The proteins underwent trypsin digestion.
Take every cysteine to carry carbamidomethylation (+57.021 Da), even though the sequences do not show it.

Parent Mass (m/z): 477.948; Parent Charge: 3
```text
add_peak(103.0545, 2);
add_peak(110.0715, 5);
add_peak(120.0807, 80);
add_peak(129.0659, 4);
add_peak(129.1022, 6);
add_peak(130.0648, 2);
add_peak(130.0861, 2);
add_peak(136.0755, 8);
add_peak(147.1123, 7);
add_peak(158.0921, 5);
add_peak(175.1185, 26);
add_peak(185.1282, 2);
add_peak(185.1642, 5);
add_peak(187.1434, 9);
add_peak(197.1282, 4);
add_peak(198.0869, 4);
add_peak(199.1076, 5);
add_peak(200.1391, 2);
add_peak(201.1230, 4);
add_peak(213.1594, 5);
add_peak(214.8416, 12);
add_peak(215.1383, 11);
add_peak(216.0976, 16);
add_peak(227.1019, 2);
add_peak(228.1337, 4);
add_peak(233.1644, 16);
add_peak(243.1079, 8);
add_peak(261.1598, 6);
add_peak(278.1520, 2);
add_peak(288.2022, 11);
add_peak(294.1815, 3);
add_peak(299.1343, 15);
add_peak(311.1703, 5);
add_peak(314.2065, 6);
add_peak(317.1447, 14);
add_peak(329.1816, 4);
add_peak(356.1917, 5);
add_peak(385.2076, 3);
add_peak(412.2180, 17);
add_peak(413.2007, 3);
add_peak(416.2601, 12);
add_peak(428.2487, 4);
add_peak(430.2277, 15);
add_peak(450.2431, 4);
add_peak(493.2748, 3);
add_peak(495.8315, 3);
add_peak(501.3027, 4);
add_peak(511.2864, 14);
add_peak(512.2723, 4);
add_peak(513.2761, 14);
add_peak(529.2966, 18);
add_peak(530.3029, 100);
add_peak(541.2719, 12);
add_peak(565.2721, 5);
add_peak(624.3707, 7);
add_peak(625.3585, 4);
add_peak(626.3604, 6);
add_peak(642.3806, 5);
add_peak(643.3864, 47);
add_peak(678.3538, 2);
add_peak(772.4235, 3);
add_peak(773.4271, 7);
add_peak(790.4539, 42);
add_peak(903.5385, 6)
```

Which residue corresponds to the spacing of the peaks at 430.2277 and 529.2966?
The gap is 99.0689, which matches valine (V), residue mass 99.0684.

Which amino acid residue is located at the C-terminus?
R, arginine.

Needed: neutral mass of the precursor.
The calculation (m/z − 1.00728) × 3 returns 1430.822 Da.

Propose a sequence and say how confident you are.
TNTLVIFINQIR
Match confidence: 99%

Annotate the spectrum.
| m/z | ion |
|---|---|
| 175.1185 | y1 |
| 288.2022 | y2 |
| 416.2601 | y3 |
| 530.3029 | y4 |
| 643.3864 | y5 |
| 790.4539 | y6 |
| 903.5385 | y7 |
| 216.0976 | b2 |
| 317.1447 | b3 |
| 430.2277 | b4 |
| 529.2966 | b5 |
| 642.3806 | b6 |
| 158.0921 | y1-NH3 |
| 513.2761 | y4-NH3 |
| 626.3604 | y5-NH3 |
| 773.4271 | y6-NH3 |
| 198.0869 | b2-H2O |
| 299.1343 | b3-H2O |
| 412.2180 | b4-H2O |
| 413.2007 | b4-NH3 |
| 511.2864 | b5-H2O |
| 512.2723 | b5-NH3 |
| 624.3707 | b6-H2O |
| 625.3585 | b6-NH3 |
| 772.4235 | b7-NH3 |
| 501.3027 | a5 |
| 185.1642 | int(LV-CO) |
| 187.1434 | int(TL-CO) |
| 197.1282 | int(TL-H2O) |
| 200.1391 | int(IN-CO) |
| 213.1594 | int(LV) |
| 215.1383 | int(TL) |
| 228.1337 | int(IN) |
| 233.1644 | int(IF-CO) |
| 243.1079 | int(NQ) |
| 261.1598 | int(IF) |
| 311.1703 | int(NTL-H2O) |
| 314.2065 | int(TLV) |
| 329.1816 | int(NTL) |
| 356.1917 | int(INQ) |
| 428.2487 | int(NTLV) |
| 120.0807 | imm F |

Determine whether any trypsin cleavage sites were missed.
There are none.

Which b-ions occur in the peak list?
b2, b3, b4, b5 and b6.

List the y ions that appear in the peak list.
y1, y2, y3, y4, y5, y6 and y7.

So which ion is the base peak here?
Identity of m/z 530.3029: y4 - the last 4 residues (NQIR), charge 1+.